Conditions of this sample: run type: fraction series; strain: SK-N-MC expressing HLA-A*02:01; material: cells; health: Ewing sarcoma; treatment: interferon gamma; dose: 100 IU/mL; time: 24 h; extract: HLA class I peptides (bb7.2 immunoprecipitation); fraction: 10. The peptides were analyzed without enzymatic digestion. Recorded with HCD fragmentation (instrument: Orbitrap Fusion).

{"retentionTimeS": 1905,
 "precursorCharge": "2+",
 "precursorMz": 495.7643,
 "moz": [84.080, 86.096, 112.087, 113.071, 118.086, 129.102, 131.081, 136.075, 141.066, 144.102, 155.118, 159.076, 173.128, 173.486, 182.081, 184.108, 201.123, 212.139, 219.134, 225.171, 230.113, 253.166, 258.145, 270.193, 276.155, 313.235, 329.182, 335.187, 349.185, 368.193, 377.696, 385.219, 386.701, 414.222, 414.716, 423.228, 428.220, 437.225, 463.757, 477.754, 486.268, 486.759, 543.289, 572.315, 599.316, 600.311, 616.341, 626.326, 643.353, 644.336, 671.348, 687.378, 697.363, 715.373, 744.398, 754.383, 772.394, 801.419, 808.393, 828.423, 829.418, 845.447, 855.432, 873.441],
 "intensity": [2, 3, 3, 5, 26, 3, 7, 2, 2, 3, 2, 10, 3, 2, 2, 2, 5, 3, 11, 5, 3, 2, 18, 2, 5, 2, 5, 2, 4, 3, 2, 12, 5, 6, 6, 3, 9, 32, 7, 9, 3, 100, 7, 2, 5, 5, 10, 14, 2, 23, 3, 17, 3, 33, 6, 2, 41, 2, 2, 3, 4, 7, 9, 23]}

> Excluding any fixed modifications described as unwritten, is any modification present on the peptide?
No.

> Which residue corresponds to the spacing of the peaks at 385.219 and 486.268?
Measured gap 101.049 versus residue mass 101.048: a match to threonine (T).

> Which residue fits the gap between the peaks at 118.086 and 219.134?
Subtraction gives 101.048, which matches the residue mass of threonine (T) (101.048).

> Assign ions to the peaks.
imm L/I = 86.096; imm R-NH3 = 112.087; y1 = 118.086; internal TG-CO = 131.081; internal TG-H2O = 141.066; internal TG = 159.076; y2-H2O = 201.123; y2 = 219.134; internal GTA = 230.113; b2-NH3 = 253.166; y3-H2O = 258.145; b2 = 270.193; y3 = 276.155; y4-H2O = 329.182; b7-H2O(2+) = 349.185; b3-NH3 = 368.193; b8-H2O(2+) = 377.696; b3 = 385.219; b8(2+) = 386.701; b9-H2O(2+) = 428.220; b9(2+) = 437.225; b4 = 486.268; prec-H2O(2+) = 486.759; b5 = 543.289; a6 = 616.341; b6-H2O = 626.326; b6 = 644.336; a7 = 687.378; b7-H2O = 697.363; b7 = 715.373; a8 = 744.398; b8-H2O = 754.383; b8 = 772.394; a9 = 845.447; b9-H2O = 855.432; b9 = 873.441

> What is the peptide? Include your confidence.
RLDTGTAGTV (confident, 99%)

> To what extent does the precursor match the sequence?
Against the calculated m/z of 495.7644, the error is -0.1 ppm.

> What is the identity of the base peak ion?
m/z 486.759 is due to prec-H2O(2+), that is, the whole peptide after loss of water.